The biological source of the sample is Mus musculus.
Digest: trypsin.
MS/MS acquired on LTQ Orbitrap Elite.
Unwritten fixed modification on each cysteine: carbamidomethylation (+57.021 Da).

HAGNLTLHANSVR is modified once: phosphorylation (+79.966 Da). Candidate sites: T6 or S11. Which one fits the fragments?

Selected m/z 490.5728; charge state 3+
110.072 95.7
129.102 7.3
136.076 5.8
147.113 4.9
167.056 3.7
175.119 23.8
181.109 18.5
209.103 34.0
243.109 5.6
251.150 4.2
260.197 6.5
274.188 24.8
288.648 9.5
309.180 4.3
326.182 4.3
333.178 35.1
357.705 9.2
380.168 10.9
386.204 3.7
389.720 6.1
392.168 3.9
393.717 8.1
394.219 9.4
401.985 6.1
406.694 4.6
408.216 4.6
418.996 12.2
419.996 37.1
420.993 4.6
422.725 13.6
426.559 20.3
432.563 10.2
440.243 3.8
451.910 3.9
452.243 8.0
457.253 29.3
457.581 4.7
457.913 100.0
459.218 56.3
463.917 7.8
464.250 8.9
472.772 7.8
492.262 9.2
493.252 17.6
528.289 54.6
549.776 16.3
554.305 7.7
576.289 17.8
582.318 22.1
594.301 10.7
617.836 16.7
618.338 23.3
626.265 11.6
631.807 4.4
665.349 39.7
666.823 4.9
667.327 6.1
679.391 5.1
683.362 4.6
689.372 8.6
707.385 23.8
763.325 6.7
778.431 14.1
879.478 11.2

ion(s): b8²⁺ at 422.725, y5 at 626.265 and b7 at 707.385 | fits: S11 | does not fit: T6. The site turns out to be S11: HAGNLTLHANS(+79.97)VR.

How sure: 99%
Ions assigned: 110.072 [H immonium]; 175.119 [y1]; 181.109 [a2]; 209.103 [b2]; 243.109 [int AGN]; 251.150 [int LH]; 274.188 [y2]; 288.648 [b6-H2O²⁺]; 333.178 [y6-H3PO4²⁺]; 380.168 [b4]; 386.204 [int GNLT]; 389.720 [y7-H3PO4²⁺]; 422.725 [b8²⁺]; 440.243 [y8-H3PO4²⁺]; 457.253 [y4-H3PO4]; 457.913 [precursor-H3PO4³⁺]; 493.252 [b5]; 528.289 [y5-H3PO4]; 549.776 [b11-H3PO4²⁺]; 576.289 [b6-H2O]; 582.318 [y11-H3PO4²⁺]; 594.301 [b6]; 617.836 [y12-H3PO4²⁺]; 618.338 [y12-H3PO4²⁺ M+1]; 626.265 [y5]; 665.349 [y6-H3PO4]; 666.823 [y12²⁺]; 667.327 [y12²⁺ M+1]; 679.391 [a7]; 689.372 [b7-H2O]; 707.385 [b7]; 763.325 [y6]; 778.431 [y7-H3PO4]; 879.478 [y8-H3PO4]